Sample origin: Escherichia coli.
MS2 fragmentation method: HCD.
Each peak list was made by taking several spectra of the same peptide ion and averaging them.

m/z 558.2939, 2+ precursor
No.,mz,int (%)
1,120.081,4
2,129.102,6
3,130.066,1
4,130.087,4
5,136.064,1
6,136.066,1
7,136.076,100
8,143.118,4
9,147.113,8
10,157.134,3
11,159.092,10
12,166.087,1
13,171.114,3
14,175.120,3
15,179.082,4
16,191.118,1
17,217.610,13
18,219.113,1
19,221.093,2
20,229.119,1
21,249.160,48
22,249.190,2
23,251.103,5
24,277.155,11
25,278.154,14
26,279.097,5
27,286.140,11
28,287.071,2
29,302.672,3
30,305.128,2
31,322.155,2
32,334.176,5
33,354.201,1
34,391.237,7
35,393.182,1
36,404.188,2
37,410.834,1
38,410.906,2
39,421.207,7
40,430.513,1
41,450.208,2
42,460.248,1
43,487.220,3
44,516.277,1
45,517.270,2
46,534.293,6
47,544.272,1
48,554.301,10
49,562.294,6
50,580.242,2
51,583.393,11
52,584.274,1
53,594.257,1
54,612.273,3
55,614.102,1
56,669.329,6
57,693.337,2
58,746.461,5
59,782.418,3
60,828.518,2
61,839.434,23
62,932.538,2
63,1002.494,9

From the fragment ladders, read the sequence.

The precursor is at m/z 558.2939, its charge is 2+, and its neutral mass is 1114.573 Da.

y series read C-terminus first; origin at water plus a proton (19.018):
y1 147.113: +128.095 = K
y2 278.154: +131.041 = M
y3 391.237: +113.083 = L/I
y4 554.301: +163.064 = Y
y5 669.329: +115.028 = D
y6 782.418: +113.089 = L/I
y7 839.434: +57.016 = G
y8 1002.494: +163.060 = Y
What is left from the last y ion to MH+: 113.09 = L/I

b ladder from the N-terminus, baseline proton = 1.007:
b2 277.155: +276.148 = a gap that could be L/I + Y
b3 334.176: +57.021 = G
b5 562.294: +228.118 = a gap that could be D + L/I, or E + V

The match is the peptide LYGIDYLMK. Its calculated mass is 1114.573 Da. The mass differences alone cannot distinguish L from I.

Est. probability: 99%
Fragment assignments: 147.11 [y1], 278.15 [y2], 391.24 [y3], 554.30 [y4], 669.33 [y5], 782.42 [y6], 839.43 [y7], 1002.49 [y8], 277.16 [b2], 334.18 [b3], 562.29 [b5], 129.10 [y1-H2O], 130.09 [y1-NH3], 544.27 [b5-H2O], 249.16 [a2], 534.29 [a5], 143.12 [internal GI-CO], 171.11 [internal GI], 221.09 [internal YG], 229.12 [internal ID], 251.10 [internal DY-CO], 279.10 [internal DY], 286.14 [internal GID], 136.08 [immonium Y]